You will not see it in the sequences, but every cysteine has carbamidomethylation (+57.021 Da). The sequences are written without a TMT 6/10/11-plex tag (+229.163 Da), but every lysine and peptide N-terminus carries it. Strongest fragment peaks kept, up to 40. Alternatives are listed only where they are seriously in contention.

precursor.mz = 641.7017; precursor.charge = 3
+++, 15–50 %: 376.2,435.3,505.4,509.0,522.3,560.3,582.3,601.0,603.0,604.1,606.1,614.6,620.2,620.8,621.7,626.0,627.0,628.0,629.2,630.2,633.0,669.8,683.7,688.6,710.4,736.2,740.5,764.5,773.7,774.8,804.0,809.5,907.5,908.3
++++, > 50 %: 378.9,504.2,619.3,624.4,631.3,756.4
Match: FFLNGVFIHDQK
Confidence in the match: 0.99
Molecular formula: C87[13C]8H141N19[15N]2O21
Theoretical neutral mass: 1922.0820 Da
Matched intensity: 29%
Backbone bonds with an ion: 6 of 11
Source protein: Cell cycle progression protein 1 (CCPG1, Q9ULG6)
Order taken from the database: F1-V6
Identified fragments: 376.2: y1, 435.3: y5++, 504.2: y2, 509.0: y6++, 619.3: y3, 620.2: y3 isotope, 710.4: b10++, 756.4: y4, 774.8: b11++, 907.5: b6, 908.3: b6 isotope

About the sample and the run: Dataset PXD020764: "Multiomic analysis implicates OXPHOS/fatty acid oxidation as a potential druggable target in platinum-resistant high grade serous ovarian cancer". The origin of the sample is Homo sapiens. Digest: trypsin. The fragmentation method was CID, and the measurements were made on Orbitrap Fusion. Fragment tolerance: 0.5 m/z.